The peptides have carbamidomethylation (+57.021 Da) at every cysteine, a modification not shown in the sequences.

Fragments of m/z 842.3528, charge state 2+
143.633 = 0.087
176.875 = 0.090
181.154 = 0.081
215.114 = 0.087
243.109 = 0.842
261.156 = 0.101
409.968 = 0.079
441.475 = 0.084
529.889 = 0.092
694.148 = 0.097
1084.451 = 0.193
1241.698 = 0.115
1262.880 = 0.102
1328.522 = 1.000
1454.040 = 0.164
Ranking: {"GGQIDESDEEAEYNK": "90%"}
PTMs: none | Formula: C68H102N18O32 | Calculated mass: 1682.6908 Da | Precursor error: +0.2 ppm | Explained intensity: 69% | Bonds covered: 4 of 14 | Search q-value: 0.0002 | Organism: Caenorhabditis elegans | Observed mass: 1682.691 Da
Ions assigned: y2 = 261.156, y9 = 1084.451, y11 = 1328.522, b3 = 243.109, a3 = 215.114

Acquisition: The sample analysed here came from Caenorhabditis elegans. Whole-worm lysate pulldown with biotinylated modified RNA baits; TCEP reduction, iodoacetamide alkylation, Lys-C/trypsin digestion, C18 desalting; nano RP-LC (50 cm EASY-Spray C18, 4 h gradient) on Q Exactive, DDA top-15 HCD; MaxQuant, iBAQ. Sample conditions: material: whole worm lysate, RNA bait pulldown; time: gravid adult; medium: NGM plates with E. coli HB101. Proteins were cut into peptides with trypsin. The peptides were measured on Q Exactive. Multiply charged fragments may be listed at their singly charged m/z, since the data were charge-deconvoluted.